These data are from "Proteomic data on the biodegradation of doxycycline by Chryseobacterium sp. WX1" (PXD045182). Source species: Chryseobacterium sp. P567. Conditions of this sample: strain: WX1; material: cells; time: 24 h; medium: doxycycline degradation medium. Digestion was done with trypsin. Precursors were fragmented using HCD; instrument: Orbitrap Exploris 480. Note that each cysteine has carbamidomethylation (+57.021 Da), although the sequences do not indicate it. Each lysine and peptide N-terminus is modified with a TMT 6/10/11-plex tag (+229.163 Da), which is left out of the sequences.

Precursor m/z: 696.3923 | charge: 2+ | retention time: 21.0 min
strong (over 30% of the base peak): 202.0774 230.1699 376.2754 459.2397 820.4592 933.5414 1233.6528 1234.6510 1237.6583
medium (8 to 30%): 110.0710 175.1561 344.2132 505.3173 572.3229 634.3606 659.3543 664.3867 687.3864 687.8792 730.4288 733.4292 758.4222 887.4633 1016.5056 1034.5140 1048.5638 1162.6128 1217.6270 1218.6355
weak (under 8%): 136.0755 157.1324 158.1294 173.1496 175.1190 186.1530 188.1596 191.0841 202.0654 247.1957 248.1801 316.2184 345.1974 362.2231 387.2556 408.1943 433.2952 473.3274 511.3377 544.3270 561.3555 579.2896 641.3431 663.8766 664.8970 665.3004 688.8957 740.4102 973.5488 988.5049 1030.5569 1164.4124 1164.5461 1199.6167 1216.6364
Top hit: NDISVEEK
Probability: 0.99
Other candidates: none
Theoretical neutral mass: 1390.7710 Da
Mass error: -0.7 ppm
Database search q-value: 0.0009
Termini: one end was not made by the enzyme
Peak labels: 376.28 [y1], 505.32 [y2], 634.36 [y3], 733.43 [y4], 820.46 [y5], 933.54 [y6], 1048.56 [y7], 344.21 [b1], 459.24 [b2], 572.32 [b3], 659.35 [b4], 758.42 [b5], 887.46 [b6], 1016.51 [b7], 1030.56 [y7-H2O], 641.34 [b4-H2O], 740.41 [b5-H2O], 316.22 [a1], 544.33 [a3], 730.43 [a5], 687.39 [parent-H2O²⁺], 687.88 [parent-NH3²⁺], 230.17 [whole tag]